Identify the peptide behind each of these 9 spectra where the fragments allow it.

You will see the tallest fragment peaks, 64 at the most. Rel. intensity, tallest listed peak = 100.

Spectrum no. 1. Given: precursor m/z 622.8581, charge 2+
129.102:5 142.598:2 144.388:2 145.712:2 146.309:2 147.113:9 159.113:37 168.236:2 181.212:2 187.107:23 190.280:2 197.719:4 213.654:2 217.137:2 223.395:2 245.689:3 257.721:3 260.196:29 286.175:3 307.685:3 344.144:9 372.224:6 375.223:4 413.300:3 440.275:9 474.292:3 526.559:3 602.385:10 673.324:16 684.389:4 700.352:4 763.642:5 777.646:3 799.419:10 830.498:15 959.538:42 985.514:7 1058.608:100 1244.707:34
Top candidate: SVVEDLKVDLK
Reliability: 99%
Formula: C55H97N13O19
Interpreted peaks:
129.102 5 y1-H2O
142.598 2 ?
144.388 2 ?
145.712 2 ?
146.309 2 ?
147.113 9 y1
159.113 37 a2
168.236 2 ?
181.212 2 ?
187.107 23 b2
190.280 2 ?
197.719 4 ?
213.654 2 ?
217.137 2 ?
223.395 2 ?
245.689 3 ?
257.721 3 ?
260.196 29 y2
286.175 3 b3
307.685 3 ?
344.144 9 VED internal
372.224 6 ?
375.223 4 y3
413.300 3 ?
440.275 9 ?
474.292 3 y4
526.559 3 ?
602.385 10 y5
673.324 16 ?
684.389 4 ?
700.352 4 ?
763.642 5 ?
777.646 3 ?
799.419 10 ?
830.498 15 y7
959.538 42 y8
985.514 7 b9
1058.608 100 y9
1244.707 34 precursor

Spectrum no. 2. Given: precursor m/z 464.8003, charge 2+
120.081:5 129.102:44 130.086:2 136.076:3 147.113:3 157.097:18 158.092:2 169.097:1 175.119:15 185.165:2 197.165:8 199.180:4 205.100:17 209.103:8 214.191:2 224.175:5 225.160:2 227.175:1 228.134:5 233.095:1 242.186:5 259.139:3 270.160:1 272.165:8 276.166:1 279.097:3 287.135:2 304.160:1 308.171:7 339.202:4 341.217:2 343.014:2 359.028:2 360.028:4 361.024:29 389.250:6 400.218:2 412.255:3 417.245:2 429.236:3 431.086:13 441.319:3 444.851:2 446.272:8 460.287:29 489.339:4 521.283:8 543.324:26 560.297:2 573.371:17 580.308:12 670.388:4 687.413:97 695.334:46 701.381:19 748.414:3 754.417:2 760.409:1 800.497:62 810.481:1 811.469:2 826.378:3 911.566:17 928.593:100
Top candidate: KLNIAITR
Reliability: 99%
Formula: C41H77N13O11
Interpreted peaks:
120.081 5 ?
129.102 44 ?
130.086 2 ?
136.076 3 ?
147.113 3 ?
157.097 18 ?
158.092 2 y1-NH3
169.097 1 ?
175.119 15 y1
185.165 2 ?
197.165 8 ?
199.180 4 ?
205.100 17 ?
209.103 8 ?
214.191 2 a2
224.175 5 b2-H2O
225.160 2 b2-NH3
227.175 1 ?
228.134 5 ?
233.095 1 ?
242.186 5 b2
259.139 3 y2-NH3
270.160 1 ?
272.165 8 ?
276.166 1 y2
279.097 3 ?
287.135 2 ?
304.160 1 ?
308.171 7 ?
339.202 4 b3-NH3
341.217 2 LNI internal
343.014 2 ?
359.028 2 ?
360.028 4 ?
361.024 29 ?
389.250 6 y3
400.218 2 ?
412.255 3 LNIA internal
417.245 2 ?
429.236 3 ?
431.086 13 ?
441.319 3 ?
444.851 2 ?
446.272 8 ?
460.287 29 y4
489.339 4 ?
521.283 8 ?
543.324 26 ?
560.297 2 ?
573.371 17 y5
580.308 12 ?
670.388 4 y6-NH3
687.413 97 y6
695.334 46 ?
701.381 19 ?
748.414 3 ?
754.417 2 ?
760.409 1 ?
800.497 62 y7
810.481 1 ?
811.469 2 ?
826.378 3 ?
911.566 17 ?
928.593 100 precursor

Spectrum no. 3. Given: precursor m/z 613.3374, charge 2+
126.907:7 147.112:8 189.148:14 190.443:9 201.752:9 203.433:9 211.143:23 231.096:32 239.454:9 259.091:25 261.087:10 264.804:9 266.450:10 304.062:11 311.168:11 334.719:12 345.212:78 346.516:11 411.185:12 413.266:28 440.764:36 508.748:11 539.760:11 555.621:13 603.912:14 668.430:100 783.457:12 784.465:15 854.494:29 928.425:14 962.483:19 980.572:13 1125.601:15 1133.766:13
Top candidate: EELGEPIIPTK
Reliability: 99%
Formula: C55H92N12O19
Interpreted peaks:
126.907 7 ?
147.112 8 y1
189.148 14 ?
190.443 9 ?
201.752 9 ?
203.433 9 ?
211.143 23 PI internal
231.096 32 a2
239.454 9 ?
259.091 25 b2
261.087 10 ?
264.804 9 ?
266.450 10 ?
304.062 11 ?
311.168 11 ?
334.719 12 y6++
345.212 78 y3
346.516 11 ?
411.185 12 b4-H2O
413.266 28 ?
440.764 36 ?
508.748 11 ?
539.760 11 ?
555.621 13 ?
603.912 14 ?
668.430 100 y6
783.457 12 ?
784.465 15 ?
854.494 29 y8
928.425 14 ?
962.483 19 ?
980.572 13 ?
1125.601 15 ?
1133.766 13 ?

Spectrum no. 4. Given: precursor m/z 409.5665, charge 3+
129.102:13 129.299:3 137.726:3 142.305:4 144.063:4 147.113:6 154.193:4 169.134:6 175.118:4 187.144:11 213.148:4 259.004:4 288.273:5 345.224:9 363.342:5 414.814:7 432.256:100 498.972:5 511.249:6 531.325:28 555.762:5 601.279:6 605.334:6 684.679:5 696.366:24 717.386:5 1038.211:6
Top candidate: GKPVAGADVSGIR
Reliability: 90%
Formula: C52H91N17O17
Interpreted peaks:
129.102 13 ?
129.299 3 ?
137.726 3 ?
142.305 4 ?
144.063 4 ?
147.113 6 ?
154.193 4 ?
169.134 6 ?
175.118 4 y1
187.144 11 ?
213.148 4 ?
259.004 4 ?
288.273 5 ?
345.224 9 y3
363.342 5 ?
414.814 7 ?
432.256 100 y4
498.972 5 ?
511.249 6 PVAGAD internal
531.325 28 y5
555.762 5 ?
601.279 6 ?
605.334 6 ?
684.679 5 ?
696.366 24 b8
717.386 5 y7
1038.211 6 ?

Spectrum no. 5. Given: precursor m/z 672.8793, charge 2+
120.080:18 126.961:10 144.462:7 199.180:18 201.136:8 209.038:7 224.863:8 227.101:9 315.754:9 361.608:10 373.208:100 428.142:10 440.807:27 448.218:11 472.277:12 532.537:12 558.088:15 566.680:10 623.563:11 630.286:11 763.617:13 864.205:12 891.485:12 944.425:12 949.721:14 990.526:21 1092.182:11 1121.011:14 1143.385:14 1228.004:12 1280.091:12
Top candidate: ILQGYNIAVPEK
Reliability: 90%
Formula: C62H101N15O18
Interpreted peaks:
120.080 18 ?
126.961 10 ?
144.462 7 ?
199.180 18 a2
201.136 8 ?
209.038 7 ?
224.863 8 ?
227.101 9 ?
315.754 9 ?
361.608 10 ?
373.208 100 y3
428.142 10 ?
440.807 27 ?
448.218 11 GYNI internal
472.277 12 y4
532.537 12 ?
558.088 15 ?
566.680 10 ?
623.563 11 ?
630.286 11 ?
763.617 13 ?
864.205 12 ?
891.485 12 ?
944.425 12 ?
949.721 14 ?
990.526 21 y9
1092.182 11 ?
1121.011 14 ?
1143.385 14 ?
1228.004 12 ?
1280.091 12 ?

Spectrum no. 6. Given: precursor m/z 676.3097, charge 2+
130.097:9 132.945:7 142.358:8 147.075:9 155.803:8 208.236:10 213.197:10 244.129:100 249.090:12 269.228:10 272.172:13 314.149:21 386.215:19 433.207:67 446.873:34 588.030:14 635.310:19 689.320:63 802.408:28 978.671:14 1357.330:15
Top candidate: SDVTM(ox)LTSDNPR
Reliability: 90%
Formula: C53H90N16O23S
Interpreted peaks:
130.097 9 ?
132.945 7 ?
142.358 8 ?
147.075 9 ?
155.803 8 ?
208.236 10 ?
213.197 10 ?
244.129 100 ?
249.090 12 ?
269.228 10 ?
272.172 13 y2
314.149 21 ?
386.215 19 y3
433.207 67 ?
446.873 34 ?
588.030 14 ?
635.310 19 ?
689.320 63 y6
802.408 28 y7
978.671 14 ?
1357.330 15 ?

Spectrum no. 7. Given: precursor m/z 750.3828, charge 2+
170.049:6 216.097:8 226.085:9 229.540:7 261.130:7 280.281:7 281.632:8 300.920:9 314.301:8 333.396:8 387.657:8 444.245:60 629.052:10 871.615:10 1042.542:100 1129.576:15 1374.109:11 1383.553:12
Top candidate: ELQSPTAESLPAEK
Reliability: 60%
Other candidates: another sequence or form [40%]
Interpreted peaks:
170.049 6 ?
216.097 8 QS internal
226.085 9 ?
229.540 7 ?
261.130 7 ?
280.281 7 ?
281.632 8 ?
300.920 9 ?
314.301 8 ?
333.396 8 ?
387.657 8 ?
444.245 60 y4
629.052 10 ?
871.615 10 ?
1042.542 100 y10
1129.576 15 y11
1374.109 11 ?
1383.553 12 ?

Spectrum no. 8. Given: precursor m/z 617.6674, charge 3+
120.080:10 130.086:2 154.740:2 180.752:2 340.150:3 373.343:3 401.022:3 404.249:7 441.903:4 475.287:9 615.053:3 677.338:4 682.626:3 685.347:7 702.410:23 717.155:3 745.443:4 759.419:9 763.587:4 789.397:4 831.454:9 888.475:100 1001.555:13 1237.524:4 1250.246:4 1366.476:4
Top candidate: TTVGGSVTFLGENIATGVK
Reliability: 90%
Formula: C81H135N21O28
Interpreted peaks:
120.080 10 imm(F)
130.086 2 y1-NH3
154.740 2 ?
180.752 2 ?
340.150 3 ?
373.343 3 ?
401.022 3 ?
404.249 7 y4
441.903 4 ?
475.287 9 y5
615.053 3 ?
677.338 4 ?
682.626 3 ?
685.347 7 b8-H2O
702.410 23 y7
717.155 3 ?
745.443 4 ?
759.419 9 ?
763.587 4 ?
789.397 4 ?
831.454 9 y8
888.475 100 y9
1001.555 13 y10
1237.524 4 ?
1250.246 4 ?
1366.476 4 ?

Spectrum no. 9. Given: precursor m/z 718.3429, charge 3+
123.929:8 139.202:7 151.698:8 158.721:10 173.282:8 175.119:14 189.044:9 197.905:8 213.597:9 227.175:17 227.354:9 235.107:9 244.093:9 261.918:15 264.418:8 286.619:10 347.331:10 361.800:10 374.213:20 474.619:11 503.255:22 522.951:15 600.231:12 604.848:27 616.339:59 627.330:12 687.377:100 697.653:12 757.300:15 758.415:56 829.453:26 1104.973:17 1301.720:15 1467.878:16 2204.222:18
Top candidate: VANFEYIDENEAAALEAQR
Reliability: 90%
Formula: C93H141N25O34
Interpreted peaks:
123.929 8 ?
139.202 7 ?
151.698 8 ?
158.721 10 ?
173.282 8 ?
175.119 14 y1
189.044 9 ?
197.905 8 ?
213.597 9 ?
227.175 17 ?
227.354 9 ?
235.107 9 ?
244.093 9 EN internal
261.918 15 ?
264.418 8 ?
286.619 10 ?
347.331 10 ?
361.800 10 ?
374.213 20 y3
474.619 11 ?
503.255 22 y4
522.951 15 ?
600.231 12 ?
604.848 27 ?
616.339 59 y5
627.330 12 ?
687.377 100 y6
697.653 12 ?
757.300 15 ?
758.415 56 y7
829.453 26 y8
1104.973 17 ?
1301.720 15 ?
1467.878 16 ?
2204.222 18 ?

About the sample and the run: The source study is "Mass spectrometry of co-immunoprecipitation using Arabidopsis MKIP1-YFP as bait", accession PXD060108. The analysed material came from Arabidopsis thaliana. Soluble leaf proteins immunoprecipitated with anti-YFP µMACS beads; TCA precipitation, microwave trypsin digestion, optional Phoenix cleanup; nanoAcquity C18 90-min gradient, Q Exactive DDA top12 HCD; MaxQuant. Enzyme used for proteolysis: trypsin. Note that the instrument was Q Exactive. Where isotope peaks gave a fragment's charge, it was converted to its singly charged m/z.